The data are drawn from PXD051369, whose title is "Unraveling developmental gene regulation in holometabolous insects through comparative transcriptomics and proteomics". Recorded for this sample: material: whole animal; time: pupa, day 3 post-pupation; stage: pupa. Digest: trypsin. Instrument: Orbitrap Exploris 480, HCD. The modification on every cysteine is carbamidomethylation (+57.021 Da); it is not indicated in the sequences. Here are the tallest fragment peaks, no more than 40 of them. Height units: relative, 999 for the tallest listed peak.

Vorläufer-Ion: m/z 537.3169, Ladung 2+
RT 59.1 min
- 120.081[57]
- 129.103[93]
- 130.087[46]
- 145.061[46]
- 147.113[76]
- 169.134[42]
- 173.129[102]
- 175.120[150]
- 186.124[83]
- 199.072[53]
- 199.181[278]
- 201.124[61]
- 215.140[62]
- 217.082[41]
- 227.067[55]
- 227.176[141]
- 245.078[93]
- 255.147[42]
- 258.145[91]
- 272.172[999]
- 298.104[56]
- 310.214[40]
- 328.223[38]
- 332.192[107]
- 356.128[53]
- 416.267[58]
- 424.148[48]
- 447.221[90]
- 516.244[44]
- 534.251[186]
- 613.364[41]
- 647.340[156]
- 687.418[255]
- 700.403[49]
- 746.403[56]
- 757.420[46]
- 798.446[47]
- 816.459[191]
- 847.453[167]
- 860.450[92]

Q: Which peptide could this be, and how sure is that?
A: ILTVISN[Deamidated]GQK, very high

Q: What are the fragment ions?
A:
  147.113 y1 +K
  332.192 y3 +GQ
  447.221 y4 +N[Deamidated]
  534.251 y5 +S
  647.340 y6 +I
  746.403 y7 +V
  847.453 y8 +T
  227.176 b2 +IL
  328.223 b3 +T
  129.103 y1-H2O
  130.087 y1-NH3
  258.145 y2-NH3
  516.244 y5-H2O
  310.214 b3-H2O
  199.181 a2

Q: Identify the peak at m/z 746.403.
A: You are looking at y7 at m/z 746.403, which corresponds to the last 7 residues (VISNGQK), charge 1+.